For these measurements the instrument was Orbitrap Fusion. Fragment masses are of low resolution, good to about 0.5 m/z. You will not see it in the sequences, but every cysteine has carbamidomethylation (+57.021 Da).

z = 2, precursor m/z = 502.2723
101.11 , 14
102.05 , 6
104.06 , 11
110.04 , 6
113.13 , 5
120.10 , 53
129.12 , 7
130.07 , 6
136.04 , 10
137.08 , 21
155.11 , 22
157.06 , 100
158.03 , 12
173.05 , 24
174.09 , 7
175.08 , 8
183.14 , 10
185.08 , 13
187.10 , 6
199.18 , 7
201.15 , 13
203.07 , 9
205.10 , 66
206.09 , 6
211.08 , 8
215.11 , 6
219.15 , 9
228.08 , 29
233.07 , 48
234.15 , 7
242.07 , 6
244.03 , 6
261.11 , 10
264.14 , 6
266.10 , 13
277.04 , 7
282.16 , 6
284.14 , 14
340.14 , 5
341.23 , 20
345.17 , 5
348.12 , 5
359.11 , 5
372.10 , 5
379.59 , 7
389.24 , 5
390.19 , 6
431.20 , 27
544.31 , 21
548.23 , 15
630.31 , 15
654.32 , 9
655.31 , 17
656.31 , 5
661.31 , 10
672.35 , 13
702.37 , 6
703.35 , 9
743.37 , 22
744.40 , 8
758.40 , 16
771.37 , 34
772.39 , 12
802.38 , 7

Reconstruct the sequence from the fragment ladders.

Precursor neutral mass is 1002.530 Da (m/z 502.2723, charge state 2+).

y series, reading in from the C-terminus, initial value water plus a proton (19.018):
y ion 155.11: +136.09 = an unresolved gap
y ion 284.14: +129.03 = E
y ion 431.20: +147.06 = F
y ion 544.31: +113.11 = L/I
y ion 672.35: +128.04 = K/Q
y ion 771.37: +99.02 = V
Subtract the last y ion from the whole peptide (MH+): 232.17 = a gap that may be M + T (this step gives no order)

So far the sequence reads [gap 232.17]V(K/Q)LFE[gap 136.09], with masses in place of the unread parts. Each L may be isoleucine.

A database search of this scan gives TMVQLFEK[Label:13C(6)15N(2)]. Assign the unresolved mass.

- TM: calculated 232.088, observed 232.17
- K[Label:13C(6)15N(2)]: calculated 136.109, observed 136.09
Whole peptide: calculated 1002.530 Da, measured 1002.530.

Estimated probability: 99%
Explained peaks: a2 205.10 | F immonium 120.10 | b2 233.07 | y6 771.37 | y3 431.20 | y1 155.11 | y1-H2O 137.08 | y4 544.31 | y5-NH3 655.31 | y2 284.14 | y5 672.35 | y2-H2O 266.10 | y6+i 772.39 | M immonium 104.06 | y5-H2O 654.32 | b6-NH3 703.35 | b6-H2O 702.37 | b2-H2O 215.11 | y5-NH3+i 656.31